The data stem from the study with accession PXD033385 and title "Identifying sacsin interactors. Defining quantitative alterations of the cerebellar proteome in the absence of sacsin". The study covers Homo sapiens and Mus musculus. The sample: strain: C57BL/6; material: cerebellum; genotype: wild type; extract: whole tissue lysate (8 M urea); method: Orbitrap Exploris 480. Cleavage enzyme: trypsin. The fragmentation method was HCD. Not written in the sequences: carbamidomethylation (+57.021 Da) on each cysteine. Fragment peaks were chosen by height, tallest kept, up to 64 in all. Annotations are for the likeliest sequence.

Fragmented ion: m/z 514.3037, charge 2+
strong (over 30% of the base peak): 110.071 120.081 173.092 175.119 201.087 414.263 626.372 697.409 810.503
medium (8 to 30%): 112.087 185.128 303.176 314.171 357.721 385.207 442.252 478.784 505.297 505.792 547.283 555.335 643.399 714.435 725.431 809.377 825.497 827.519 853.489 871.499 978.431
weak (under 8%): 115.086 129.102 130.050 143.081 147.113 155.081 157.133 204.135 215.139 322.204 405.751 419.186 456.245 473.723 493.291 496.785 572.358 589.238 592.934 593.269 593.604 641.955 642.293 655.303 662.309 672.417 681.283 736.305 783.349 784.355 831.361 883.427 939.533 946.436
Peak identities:
- 175.119: y1 +R
- 303.176: y2 +Q
- 572.358: y4 +LR
- 643.399: y5 +A
- 322.204: y5++
- 714.435: y6 +A
- 357.721: y6++
- 827.519: y7 +L
- 414.263: y7++
- 478.784: y8++ +E
- 201.087: b2 +AE
- 314.171: b3 +L
- 385.207: b4 +A
- 456.245: b5 +A
- 725.431: b7 +LR
- 853.489: b8 +Q
- 442.252: y3-NH3
- 555.335: y4-NH3
- 626.372: y5-NH3
- 697.409: y6-NH3
- 405.751: y7-NH3++
- 939.533: y8-NH3
- 173.092: a2
- 825.497: a8
- 505.297: parent-H2O++
- 505.792: parent-NH3++
- 115.086: AA-CO internal
- 143.081: AA internal
- 157.133: LA-CO internal
- 185.128: LA internal
- 112.087: imm R-NH3
Call: AELAALRQR (high, 99%)
Chemical formula: C43H78N16O13
Monoisotopic mass: 1026.5934 Da
Precursor mass error: -0.6 ppm
Intensity explained: 67%
Bond coverage: 7 of 8
Measured neutral mass: 1026.593 Da
Specificity: one end was not made by the enzyme
Order not shown by the fragments: L6-R7